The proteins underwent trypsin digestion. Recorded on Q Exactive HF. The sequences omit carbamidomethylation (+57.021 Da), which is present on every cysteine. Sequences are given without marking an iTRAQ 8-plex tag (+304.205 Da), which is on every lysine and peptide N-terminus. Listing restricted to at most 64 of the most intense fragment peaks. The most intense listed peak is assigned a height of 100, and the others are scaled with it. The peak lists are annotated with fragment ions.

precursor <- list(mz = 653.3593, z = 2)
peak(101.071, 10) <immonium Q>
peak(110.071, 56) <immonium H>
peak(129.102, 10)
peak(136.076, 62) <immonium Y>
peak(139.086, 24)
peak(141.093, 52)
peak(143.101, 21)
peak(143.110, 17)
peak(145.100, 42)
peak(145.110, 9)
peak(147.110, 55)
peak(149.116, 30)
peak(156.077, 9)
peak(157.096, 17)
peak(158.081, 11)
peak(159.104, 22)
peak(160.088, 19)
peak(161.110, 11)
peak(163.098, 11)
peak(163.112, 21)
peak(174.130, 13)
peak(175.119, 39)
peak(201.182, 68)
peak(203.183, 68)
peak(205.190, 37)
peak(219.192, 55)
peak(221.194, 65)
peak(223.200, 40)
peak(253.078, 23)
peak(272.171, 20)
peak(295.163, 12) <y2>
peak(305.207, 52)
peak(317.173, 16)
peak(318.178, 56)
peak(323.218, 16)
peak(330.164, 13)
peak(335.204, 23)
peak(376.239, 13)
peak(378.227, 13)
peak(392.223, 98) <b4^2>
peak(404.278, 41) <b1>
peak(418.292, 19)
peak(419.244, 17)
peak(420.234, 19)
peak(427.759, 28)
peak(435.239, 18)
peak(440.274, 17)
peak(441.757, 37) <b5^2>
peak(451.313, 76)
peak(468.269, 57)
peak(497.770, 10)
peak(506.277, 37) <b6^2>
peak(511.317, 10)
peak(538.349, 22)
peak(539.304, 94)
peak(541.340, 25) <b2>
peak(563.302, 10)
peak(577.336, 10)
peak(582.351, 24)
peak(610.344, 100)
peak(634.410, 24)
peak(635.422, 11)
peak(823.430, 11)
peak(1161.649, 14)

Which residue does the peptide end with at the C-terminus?
L/I (leucine or isoleucine).

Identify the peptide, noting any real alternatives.
VHQNVEYL (prob. 95%)

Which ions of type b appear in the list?
b1, b2, b4, b5 and b6.

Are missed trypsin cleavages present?
Zero.